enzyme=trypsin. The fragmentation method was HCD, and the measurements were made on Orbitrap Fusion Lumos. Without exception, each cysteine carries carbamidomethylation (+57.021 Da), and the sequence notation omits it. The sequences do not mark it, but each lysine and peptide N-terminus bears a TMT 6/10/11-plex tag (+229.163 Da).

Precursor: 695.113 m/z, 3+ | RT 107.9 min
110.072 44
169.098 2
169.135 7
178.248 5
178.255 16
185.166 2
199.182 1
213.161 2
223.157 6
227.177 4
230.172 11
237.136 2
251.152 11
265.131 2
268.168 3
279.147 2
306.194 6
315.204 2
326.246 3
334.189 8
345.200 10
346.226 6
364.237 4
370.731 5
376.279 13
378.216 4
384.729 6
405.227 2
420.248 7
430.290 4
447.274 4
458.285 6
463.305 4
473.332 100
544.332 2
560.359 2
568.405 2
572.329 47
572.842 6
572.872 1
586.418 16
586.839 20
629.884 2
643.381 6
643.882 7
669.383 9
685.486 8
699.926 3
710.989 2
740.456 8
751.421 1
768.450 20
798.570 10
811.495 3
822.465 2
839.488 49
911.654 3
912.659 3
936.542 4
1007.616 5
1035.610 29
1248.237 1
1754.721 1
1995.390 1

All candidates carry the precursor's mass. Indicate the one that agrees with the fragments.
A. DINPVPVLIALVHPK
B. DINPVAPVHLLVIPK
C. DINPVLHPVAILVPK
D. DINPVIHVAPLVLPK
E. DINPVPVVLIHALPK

Answer: B

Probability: 99%
Annotated peaks: 110.072: immonium H | 169.098: int. AP | 185.166: int. LV-CO | 199.182: int. LL-CO | 213.161: int. LV | 223.157: int. HL-CO | 227.177: int. LL | 230.172: tag ion | 237.136: int. VH | 251.152: int. HL | 268.168: int. PVA | 326.246: int. LLV | 334.189: int. PVH | 345.200: b1 | 364.237: int. HLL | 376.279: y1 | 405.227: int. APVH | 430.290: a2 | 447.274: int. PVHL | 458.285: b2 | 463.305: int. VHLL | 473.332: y2 | 544.332: a3 | 560.359: int. PVHLL | 568.405: y3-H2O | 572.329: b3 | 586.418: y3 | 586.839: b9 2+ | 643.381: b10 2+ | 643.882: b10 2+ isotope | 669.383: b4 | 685.486: y4 | 699.926: b11 2+ | 740.456: b12-H2O 2+ | 751.421: b5-NH3 | 768.450: b5 | 798.570: y5 | 811.495: a6 | 822.465: b6-NH3 | 839.488: b6 | 911.654: y6 | 912.659: y6 isotope | 936.542: b7 | 1007.616: a8 | 1035.610: b8